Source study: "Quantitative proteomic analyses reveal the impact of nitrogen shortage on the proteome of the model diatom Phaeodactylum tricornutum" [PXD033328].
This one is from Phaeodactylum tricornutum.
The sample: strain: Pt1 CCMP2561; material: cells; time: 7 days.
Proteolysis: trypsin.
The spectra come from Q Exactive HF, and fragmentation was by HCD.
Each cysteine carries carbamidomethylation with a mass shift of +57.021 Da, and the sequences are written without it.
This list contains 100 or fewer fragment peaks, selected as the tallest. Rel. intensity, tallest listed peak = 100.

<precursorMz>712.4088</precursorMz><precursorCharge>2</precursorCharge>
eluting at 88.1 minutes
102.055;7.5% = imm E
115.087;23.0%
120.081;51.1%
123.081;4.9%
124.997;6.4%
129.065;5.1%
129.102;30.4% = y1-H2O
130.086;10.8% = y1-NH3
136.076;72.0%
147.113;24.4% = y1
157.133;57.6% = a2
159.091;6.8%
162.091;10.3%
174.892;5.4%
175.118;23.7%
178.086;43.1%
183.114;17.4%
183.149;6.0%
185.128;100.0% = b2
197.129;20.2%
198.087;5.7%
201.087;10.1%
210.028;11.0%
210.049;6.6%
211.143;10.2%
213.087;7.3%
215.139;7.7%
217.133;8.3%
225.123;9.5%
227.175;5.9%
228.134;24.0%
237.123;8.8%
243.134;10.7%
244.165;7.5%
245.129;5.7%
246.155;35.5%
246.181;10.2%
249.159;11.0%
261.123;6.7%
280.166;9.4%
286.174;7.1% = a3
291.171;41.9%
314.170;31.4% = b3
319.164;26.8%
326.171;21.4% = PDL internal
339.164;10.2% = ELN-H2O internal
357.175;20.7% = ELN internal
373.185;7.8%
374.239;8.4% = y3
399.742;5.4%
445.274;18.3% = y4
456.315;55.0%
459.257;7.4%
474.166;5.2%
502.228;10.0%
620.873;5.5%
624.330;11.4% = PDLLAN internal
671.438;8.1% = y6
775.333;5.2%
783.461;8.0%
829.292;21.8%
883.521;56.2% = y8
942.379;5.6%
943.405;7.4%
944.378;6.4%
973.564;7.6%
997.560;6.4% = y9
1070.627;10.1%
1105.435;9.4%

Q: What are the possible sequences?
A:
  LAELNPDLLANIK	firm

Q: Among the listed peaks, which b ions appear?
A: b2 and b3.

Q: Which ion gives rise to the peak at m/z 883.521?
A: mz=883.521; ion=y8; description=the last 8 residues (PDLLANIK), charge 1+

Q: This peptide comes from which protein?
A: PCFS4-like zinc finger domain-containing protein (PTTT1_LOCUS24163, A0A8J9TD76), residues 38 to 50.

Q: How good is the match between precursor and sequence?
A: With a calculated m/z of 712.4114, the error comes to -3.6 ppm.